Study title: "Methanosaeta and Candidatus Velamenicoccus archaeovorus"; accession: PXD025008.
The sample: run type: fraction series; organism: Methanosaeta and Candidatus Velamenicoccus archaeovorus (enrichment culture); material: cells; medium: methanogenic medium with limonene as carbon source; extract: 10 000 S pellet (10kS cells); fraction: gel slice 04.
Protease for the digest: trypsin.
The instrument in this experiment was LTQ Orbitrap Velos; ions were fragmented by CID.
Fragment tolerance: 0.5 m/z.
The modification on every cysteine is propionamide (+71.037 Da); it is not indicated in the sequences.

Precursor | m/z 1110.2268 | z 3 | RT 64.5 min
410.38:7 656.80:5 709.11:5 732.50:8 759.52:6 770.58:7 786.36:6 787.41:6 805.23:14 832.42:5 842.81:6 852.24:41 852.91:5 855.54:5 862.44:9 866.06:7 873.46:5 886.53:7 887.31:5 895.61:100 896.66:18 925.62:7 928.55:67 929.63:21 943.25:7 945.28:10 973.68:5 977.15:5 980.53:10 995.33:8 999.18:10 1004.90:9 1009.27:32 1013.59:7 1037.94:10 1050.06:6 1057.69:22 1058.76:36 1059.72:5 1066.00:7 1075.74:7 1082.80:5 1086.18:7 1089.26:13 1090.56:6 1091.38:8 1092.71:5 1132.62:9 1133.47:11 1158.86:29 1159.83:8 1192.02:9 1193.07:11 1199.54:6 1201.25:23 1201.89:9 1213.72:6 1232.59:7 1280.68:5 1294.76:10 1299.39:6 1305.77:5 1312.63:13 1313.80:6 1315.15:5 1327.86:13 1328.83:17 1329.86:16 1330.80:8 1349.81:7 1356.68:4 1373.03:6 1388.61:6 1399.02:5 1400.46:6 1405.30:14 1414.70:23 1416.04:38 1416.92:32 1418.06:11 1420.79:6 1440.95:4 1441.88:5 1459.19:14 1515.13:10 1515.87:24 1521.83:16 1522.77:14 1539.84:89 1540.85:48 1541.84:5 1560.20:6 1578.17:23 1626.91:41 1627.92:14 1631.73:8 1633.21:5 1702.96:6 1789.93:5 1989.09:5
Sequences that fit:
  AEVLN[Deamidated]GGQGSVSIVGAVSPAGGDFTEPVTQNTLR (90%)
  AEVLNGGQ[Deamidated]GSVSIVGAVSPAGGDFTEPVTQNTLR (5%)
These differ only in where the modification sits.
Chemical formula: C142H230N40O52 | Monoisotopic mass: 3327.6583 Da | Backbone bonds with an ion: 19 of 33 | Neutral mass: 3327.659 Da
Annotated peaks for the first candidate: 732.50 [y6+] | 805.23 [b18-H2O++] | 852.24 [y16++] | 862.44 [b19++] | 895.61 [y17++] | 928.55 [y8+] | 929.63 [y8+ iso1] | 945.28 [y18++] | 980.53 [y19++] | 1009.27 [y20++] | 1013.59 [b11+] | 1057.69 [y9+] | 1058.76 [y21++] | 1086.18 [b24++] | 1158.86 [y23++] | 1201.25 [b26++] | 1213.72 [b13+] | 1294.76 [b14-H2O+] | 1299.39 [b28++] | 1305.77 [y11+] | 1312.63 [b14+] | 1313.80 [b14+ iso1] | 1349.81 [b29++] | 1373.03 [y28++] | 1420.79 [y12+] | 1459.19 [y30++] | 1515.13 [y31++] | 1539.84 [b17+] | 1540.85 [b17+ iso1] | 1578.17 [b33++] | 1626.91 [b18+] | 1627.92 [b18+ iso1] | 1702.96 [y16+] | 1789.93 [y17+]